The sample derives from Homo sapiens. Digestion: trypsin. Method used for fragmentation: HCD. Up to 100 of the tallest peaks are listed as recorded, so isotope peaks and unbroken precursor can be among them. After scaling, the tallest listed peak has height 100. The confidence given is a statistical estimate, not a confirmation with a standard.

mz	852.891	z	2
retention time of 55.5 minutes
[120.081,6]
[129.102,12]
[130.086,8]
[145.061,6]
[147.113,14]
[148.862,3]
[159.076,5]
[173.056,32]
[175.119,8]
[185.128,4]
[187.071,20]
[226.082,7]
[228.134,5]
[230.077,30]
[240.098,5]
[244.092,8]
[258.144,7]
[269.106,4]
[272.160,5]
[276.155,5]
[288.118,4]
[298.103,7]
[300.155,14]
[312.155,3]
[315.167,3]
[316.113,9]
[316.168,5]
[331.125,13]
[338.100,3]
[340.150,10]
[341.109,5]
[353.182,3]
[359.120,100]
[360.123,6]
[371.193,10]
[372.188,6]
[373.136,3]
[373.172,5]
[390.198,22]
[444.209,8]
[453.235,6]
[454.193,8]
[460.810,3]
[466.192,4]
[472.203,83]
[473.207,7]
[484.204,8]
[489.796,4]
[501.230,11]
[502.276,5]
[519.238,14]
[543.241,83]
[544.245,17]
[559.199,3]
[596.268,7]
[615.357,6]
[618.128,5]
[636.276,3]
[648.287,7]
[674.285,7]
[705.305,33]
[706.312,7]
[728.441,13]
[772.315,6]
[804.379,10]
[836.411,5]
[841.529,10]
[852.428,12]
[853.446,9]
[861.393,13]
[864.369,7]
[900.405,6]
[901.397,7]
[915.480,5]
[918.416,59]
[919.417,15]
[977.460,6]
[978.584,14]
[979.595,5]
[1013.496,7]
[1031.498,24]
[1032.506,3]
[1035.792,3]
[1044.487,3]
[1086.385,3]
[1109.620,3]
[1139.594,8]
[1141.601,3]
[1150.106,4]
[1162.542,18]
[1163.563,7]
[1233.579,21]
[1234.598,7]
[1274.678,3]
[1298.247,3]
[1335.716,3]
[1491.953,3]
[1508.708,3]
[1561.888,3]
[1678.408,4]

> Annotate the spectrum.
147.113  y1+
276.155  y2+
390.198  y3+
519.238  y4+
648.287  y5+
705.305  y6+
804.379  y7+
861.393  y8+
918.416  y9+
1031.498  y10+
1162.542  y11+
1233.579  y12+
173.056  b1+
230.077  b2+
359.120  b3+
472.203  b4+
543.241  b5+
674.285  b6+
129.102  y1-H2O+
130.086  y1-NH3+
258.144  y2-H2O+
372.188  y3-H2O+
373.172  y3-NH3+
501.230  y4-H2O+
900.405  y9-H2O+
1013.496  y10-H2O+
341.109  b3-H2O+
454.193  b4-H2O+
145.061  a1+
331.125  a3+
444.209  a4+
159.076  int GE-CO
185.128  int IA
187.071  int GE
226.082  int EN-H2O
228.134  int LGG
244.092  int EN
298.103  int GEE-H2O
300.155  int GEI
316.113  int GEE
316.168  int IAM
371.193  int GEIA
373.136  int EEN
360.123  b3+ iso1
473.207  b4+ iso1
544.245  b5+ iso1
706.312  y6+ iso1
919.417  y9+ iso1
1032.506  y10+ iso1

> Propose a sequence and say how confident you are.
(+43.01)-EGEIAMLGGVGEENEK, 99%

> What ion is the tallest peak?
Assignment for m/z 359.120: b3+, i.e. the first 3 residues (EGE), charge 1+.

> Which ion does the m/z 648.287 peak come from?
m/z 648.287 is assigned as y5+, that is, the last 5 residues (EENEK), charge 1+.

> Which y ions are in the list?
y1, y2, y3, y4, y5, y6, y7, y8, y9, y10, y11 and y12.